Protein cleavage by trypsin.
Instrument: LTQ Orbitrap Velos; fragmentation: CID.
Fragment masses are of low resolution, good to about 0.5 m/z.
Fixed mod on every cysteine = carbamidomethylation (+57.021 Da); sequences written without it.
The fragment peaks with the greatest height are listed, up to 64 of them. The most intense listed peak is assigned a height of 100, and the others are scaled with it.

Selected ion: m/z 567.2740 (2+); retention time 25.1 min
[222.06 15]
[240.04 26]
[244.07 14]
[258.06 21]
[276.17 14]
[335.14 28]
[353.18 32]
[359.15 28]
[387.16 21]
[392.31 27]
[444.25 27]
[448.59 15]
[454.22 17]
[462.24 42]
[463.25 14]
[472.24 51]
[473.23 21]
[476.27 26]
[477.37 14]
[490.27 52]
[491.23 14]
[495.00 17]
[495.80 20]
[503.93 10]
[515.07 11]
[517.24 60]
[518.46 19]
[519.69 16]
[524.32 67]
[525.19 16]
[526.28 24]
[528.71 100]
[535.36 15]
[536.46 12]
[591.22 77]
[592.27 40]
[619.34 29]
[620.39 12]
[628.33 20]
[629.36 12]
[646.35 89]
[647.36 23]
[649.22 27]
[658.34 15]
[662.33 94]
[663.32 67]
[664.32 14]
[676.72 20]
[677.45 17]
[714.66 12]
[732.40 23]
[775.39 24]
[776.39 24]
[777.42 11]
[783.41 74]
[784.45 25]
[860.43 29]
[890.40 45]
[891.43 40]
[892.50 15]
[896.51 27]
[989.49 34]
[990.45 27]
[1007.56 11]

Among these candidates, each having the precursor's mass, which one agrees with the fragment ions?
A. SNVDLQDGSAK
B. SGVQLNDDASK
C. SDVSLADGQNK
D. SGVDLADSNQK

The answer is SGVDLADSNQK, option D. Series b and y, matched ions: 1 for A, 7 for B, 0 for C and 11 for D.

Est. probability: 99%
Peak identities:
y6	662.33
y5	591.22
b5	472.24
y8	890.40
y5+i	592.27
y9	989.49
b4	359.15
a5	444.25
y4	476.27
y7	775.39
b5+i	473.23
b5-H2O	454.22
b7	658.34
b3	244.07